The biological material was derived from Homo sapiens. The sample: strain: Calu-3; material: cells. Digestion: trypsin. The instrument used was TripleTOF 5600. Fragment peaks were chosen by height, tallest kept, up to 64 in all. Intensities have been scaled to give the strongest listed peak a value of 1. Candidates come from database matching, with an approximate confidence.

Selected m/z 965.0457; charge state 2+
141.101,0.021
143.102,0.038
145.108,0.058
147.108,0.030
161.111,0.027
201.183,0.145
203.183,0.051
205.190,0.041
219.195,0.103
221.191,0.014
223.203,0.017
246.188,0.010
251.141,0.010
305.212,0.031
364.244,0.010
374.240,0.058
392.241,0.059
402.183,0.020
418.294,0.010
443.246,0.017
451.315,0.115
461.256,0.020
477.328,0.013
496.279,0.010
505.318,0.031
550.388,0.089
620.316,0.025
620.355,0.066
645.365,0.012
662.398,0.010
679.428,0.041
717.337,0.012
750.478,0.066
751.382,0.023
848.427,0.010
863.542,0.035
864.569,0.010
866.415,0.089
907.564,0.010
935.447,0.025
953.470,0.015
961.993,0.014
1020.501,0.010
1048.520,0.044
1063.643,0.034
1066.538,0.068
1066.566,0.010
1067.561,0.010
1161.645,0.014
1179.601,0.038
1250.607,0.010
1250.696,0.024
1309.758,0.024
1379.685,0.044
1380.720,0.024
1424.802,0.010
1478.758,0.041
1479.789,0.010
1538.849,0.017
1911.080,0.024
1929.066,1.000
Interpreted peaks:
305.212  whole tag
364.244  a1
392.241  b1
451.315  y1
477.328  a2
505.318  b2
550.388  y2
620.355  b3
662.398  y3-NH3
679.428  y3
750.478  y4
751.382  b4
848.427  b5-H2O
863.542  y5
866.415  b5
935.447  b6-H2O
953.470  b6
1048.520  b7-H2O
1063.643  y7
1066.538  b7
1161.645  y8-NH3
1179.601  b8
1309.758  y9
1379.685  b10
1478.758  b11
1929.066  parent
Assignment: [+304.2054]-SLDMDSIIAEVK[+304.2054] (99%)
Calculated mass: 1928.0750 Da | Matched intensity: 69% | Cleavages seen: 11 of 11 | Observed mass: 1928.077 Da